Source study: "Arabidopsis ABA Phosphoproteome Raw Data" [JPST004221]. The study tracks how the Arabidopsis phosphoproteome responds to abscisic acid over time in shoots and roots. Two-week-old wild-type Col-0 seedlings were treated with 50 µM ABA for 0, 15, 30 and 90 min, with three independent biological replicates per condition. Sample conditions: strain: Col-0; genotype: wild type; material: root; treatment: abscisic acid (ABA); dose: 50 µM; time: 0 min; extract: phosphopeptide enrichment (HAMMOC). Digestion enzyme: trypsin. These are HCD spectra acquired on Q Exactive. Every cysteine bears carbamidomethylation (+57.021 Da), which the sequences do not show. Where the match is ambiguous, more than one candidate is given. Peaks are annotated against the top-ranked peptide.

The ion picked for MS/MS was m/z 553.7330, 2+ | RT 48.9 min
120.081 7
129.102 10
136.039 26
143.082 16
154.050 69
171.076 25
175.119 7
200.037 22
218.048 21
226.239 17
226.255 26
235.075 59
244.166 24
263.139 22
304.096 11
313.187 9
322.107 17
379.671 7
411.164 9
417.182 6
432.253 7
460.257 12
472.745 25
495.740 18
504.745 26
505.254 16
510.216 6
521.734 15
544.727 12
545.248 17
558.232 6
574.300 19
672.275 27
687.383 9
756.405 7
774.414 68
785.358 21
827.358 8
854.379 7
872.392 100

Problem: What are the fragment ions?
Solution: y7 (872.39); y7-H3PO4 (774.41); b2 (235.08); y5 (672.28); precursor-H3PO4²⁺ (504.75); b2-CH4SO (171.08); y2 (244.17); y6 (785.36); y5-H3PO4 (574.30); b3 (322.11); precursor-CH4SO²⁺ (521.73); y4-H3PO4 (460.26); precursor-H2O²⁺ (544.73); b3-H2O (304.10); y1-H2O (129.10); y6-H3PO4 (687.38); y3 (411.16); y3-H3PO4 (313.19); immonium F (120.08); y7-H2O (854.38); b4-H2O (417.18); y8²⁺ (510.22); y4 (558.23)

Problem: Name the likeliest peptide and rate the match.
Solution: SM[Oxidation]SINFS[Phospho]PK (confident)

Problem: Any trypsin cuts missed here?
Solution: The peptide contains none.

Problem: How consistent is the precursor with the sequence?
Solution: Referenced to the computed m/z of 553.7330, the error is -0.1 ppm.

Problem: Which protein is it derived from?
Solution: Transcription factor bHLH3 (BHLH3, O23487), residues 254 to 262 (shared; other genes: 2).